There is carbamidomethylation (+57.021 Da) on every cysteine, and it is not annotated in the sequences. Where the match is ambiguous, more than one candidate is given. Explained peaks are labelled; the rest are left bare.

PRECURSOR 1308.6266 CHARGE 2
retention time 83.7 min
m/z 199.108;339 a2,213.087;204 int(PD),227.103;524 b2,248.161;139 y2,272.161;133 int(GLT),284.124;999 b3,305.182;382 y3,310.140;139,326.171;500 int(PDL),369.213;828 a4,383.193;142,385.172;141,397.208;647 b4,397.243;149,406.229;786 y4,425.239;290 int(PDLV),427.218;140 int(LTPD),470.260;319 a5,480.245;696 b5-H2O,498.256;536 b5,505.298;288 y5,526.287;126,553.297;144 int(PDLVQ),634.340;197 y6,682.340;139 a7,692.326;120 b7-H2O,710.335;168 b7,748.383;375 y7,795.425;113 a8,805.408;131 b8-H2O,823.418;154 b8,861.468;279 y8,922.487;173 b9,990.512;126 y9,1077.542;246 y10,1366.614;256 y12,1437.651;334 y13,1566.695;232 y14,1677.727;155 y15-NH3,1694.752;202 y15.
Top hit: PEGLTPDLVQEACESELNEVTGTK (very high)
Monoisotopic mass: 2615.2272 Da
Precursor error: +4.4 ppm
Protein's organism: Homo sapiens
Residues whose order the peaks leave open: P1-E2, P6-D7, C13-E14, T23-K24

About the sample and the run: Source organism: Homo sapiens. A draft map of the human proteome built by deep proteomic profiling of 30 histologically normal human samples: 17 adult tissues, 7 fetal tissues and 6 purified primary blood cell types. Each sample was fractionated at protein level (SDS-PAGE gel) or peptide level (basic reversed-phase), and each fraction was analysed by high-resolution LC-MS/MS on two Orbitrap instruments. Conditions of this sample: clinical group: histologically normal; time: fetal; material: brain; extract: basic reversed-phase peptide fractionation; method: basic reversed-phase fractionation, LTQ Orbitrap Elite; fraction: 17. Peptides were fragmented with HCD.